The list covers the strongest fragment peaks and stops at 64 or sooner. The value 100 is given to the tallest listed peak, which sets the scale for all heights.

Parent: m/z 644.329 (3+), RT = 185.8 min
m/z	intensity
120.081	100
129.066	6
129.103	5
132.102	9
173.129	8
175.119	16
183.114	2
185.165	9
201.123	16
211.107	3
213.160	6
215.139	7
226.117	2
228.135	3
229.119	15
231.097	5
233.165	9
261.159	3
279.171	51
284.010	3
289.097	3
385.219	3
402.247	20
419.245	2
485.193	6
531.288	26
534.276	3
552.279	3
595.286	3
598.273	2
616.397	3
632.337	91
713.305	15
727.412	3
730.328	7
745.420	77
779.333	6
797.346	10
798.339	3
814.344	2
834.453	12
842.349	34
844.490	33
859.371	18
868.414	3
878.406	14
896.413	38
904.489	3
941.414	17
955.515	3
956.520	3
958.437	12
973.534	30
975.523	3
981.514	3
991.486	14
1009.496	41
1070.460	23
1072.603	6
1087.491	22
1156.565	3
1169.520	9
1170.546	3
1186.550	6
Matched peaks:
175.119 y1
185.165 internal-VL-CO
201.123 internal-LD-CO
213.160 internal-VL
215.139 internal-LT
228.135 internal-NL
229.119 internal-LD
231.097 internal-TE
289.097 b2
385.219 y3-NH3
402.247 y3
485.193 b4-NH3
531.288 y4
598.273 b5-NH3
632.337 y5
713.305 b6-NH3
727.412 y6-H2O
730.328 b6
745.420 y6
842.349 b7-NH3
844.490 y7
859.371 b7
941.414 b8-NH3
955.515 y8-H2O
956.520 y8-H2O isotope
958.437 b8
973.534 y8
1070.460 b9-NH3
1072.603 y9
1087.491 b9
1169.520 b10-NH3
1186.550 b10
Ranking:
- QC[Carbamidomethyl]GRLDEVEVLTENLR: 99%
Formula: C79H135N25O29S
Theoretical neutral mass: 1929.9578 Da
Intensity explained: 59%
Bonds covered: 10 of 15
Source protein: Rabenosyn-5 (RBSN, Q9H1K0)
Position in protein: 755-770

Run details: Origin (species): Homo sapiens. Method study testing whether an ultra-tolerant (±500 Da) Sequest database search can assign the many unmatched MS/MS spectra in shotgun proteomics as peptides carrying known or unknown modifications. A deep HEK293T cell proteome dataset, fractionated into 12 fractions each acquired twice, served as test data. Digestion: trypsin. For these spectra the fragmentation method was HCD.